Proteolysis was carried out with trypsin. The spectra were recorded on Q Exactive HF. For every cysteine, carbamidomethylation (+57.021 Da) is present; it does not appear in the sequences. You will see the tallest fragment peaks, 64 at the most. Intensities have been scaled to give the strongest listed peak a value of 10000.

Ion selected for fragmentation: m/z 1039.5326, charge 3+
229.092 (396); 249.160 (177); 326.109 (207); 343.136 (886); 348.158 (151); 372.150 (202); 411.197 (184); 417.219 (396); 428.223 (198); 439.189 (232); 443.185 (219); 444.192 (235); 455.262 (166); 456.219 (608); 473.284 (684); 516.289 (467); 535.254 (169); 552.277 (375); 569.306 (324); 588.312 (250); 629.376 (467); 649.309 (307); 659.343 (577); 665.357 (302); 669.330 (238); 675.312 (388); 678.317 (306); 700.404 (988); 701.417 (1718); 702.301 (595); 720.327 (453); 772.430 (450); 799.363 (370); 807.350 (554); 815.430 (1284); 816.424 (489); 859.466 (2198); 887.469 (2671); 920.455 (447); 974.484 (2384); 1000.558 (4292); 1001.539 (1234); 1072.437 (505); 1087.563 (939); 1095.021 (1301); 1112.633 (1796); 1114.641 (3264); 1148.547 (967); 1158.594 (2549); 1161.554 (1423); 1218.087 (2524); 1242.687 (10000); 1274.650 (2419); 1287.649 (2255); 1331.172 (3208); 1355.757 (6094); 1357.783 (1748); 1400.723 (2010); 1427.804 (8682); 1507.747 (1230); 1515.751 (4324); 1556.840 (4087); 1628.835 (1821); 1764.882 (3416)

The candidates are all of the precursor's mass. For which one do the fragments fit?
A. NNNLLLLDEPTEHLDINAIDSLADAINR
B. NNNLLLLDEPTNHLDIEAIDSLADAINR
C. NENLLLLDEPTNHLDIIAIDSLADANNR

B
Number of matched b and y ions: 16 for A, 20 for B and 0 for C.

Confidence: 0.99
Fragment assignments: 473.28: y4; 588.31: y5; 659.34: y6; 772.43: y7; 859.47: y8; 974.48: y9; 1087.56: y10; 1158.59: y11; 1287.65: y12; 1400.72: y13; 1515.75: y14; 1628.84: y15; 1161.55: y21^2+; 1218.09: y22^2+; 1274.65: y23^2+; 1331.17: y24^2+; 229.09: b2; 343.14: b3; 456.22: b4; 569.31: b5; 1095.02: y20-18^2+; 326.11: b3-17; 439.19: b4-17; 552.28: b5-17; 665.36: b6-17; 428.22: a4; 455.26: int NNLL; 678.32: int PTNHLD